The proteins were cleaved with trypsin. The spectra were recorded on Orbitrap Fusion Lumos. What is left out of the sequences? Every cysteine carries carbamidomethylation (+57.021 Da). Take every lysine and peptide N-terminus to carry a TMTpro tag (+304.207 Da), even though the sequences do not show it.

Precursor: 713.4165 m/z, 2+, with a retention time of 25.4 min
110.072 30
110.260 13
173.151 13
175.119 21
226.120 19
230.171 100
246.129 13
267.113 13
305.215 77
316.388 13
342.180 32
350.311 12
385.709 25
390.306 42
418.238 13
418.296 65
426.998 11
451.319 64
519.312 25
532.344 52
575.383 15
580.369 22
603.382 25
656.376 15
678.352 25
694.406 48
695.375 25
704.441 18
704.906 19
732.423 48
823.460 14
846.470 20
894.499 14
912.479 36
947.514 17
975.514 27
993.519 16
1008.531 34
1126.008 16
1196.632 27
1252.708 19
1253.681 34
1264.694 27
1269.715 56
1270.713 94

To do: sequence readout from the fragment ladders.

The uncharged mass of the precursor at m/z 713.4165 (2+) is 1424.818 Da.

Stepping through the y ions from the C-terminus, beginning from water plus a proton (19.018):
y1 451.319: +432.301 = K(+304.21)
y2 580.369: +129.050 = E
y3 694.406: +114.037 = N
y4 823.460: +129.054 = E
y5 894.499: +71.039 = A
y6 1008.531: +114.032 = N
How far from the last y ion to MH+? 417.29 = L/I with the terminal +304.21

The b-ion series, read from the N-terminus, with a start of 1.007 (one proton):
b1 418.296: +417.289 = L/I with the terminal +304.21
b2 532.344: +114.048 = N
b3 603.382: +71.038 = A
b4 732.423: +129.041 = E
b5 846.470: +114.047 = N
b6 975.514: +129.044 = E
Last b -> MH+ - H2O (whole peptide): 432.30 = K(+304.21)

Calculated mass 1424.812 Da; matched peptide LNAENEK. The steps do not tell L from I, so the letters chosen there are not shown by the ladders.

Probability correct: 99%
Explained peaks: 305.215 -> tag ion, 390.306 -> a1+, 418.296 -> b1+, 451.319 -> y1+, 532.344 -> b2+, 575.383 -> a3+, 580.369 -> y2+, 603.382 -> b3+, 694.406 -> y3+, 704.906 -> precursor-NH3++, 732.423 -> b4+, 823.460 -> y4+, 846.470 -> b5+, 894.499 -> y5+, 947.514 -> a6+, 975.514 -> b6+, 1008.531 -> y6+